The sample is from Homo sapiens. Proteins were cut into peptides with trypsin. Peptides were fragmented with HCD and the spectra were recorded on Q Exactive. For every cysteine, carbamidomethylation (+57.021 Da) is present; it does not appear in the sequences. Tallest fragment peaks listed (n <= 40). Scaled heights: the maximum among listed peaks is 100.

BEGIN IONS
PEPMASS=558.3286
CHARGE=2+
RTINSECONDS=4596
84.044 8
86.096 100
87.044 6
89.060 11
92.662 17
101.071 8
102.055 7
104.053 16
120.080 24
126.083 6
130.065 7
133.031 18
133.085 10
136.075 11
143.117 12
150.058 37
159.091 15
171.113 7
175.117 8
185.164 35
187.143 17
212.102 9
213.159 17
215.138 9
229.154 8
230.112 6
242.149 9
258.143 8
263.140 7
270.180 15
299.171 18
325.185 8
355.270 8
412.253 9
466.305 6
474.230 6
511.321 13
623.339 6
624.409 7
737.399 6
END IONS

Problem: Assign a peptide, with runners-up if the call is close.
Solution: LVGIQIQTLM (confidence 0.99)

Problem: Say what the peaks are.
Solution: 150.06 y1; 263.14 y2; 213.16 b2; 270.18 b3; 511.32 b5; 624.41 b6; 474.23 y4-H2O; 185.16 a2; 143.12 int. GI-CO; 171.11 int. GI; 187.14 int. TL-CO; 212.10 int. QT-H2O; 215.14 int. TL; 230.11 int. QT; 242.15 int. IQ; 299.17 int. GIQ; 412.25 int. GIQI; 84.04 imm Q-NH3; 86.10 imm L/I; 101.07 imm Q; 104.05 imm M

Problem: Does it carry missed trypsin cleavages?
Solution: No, none.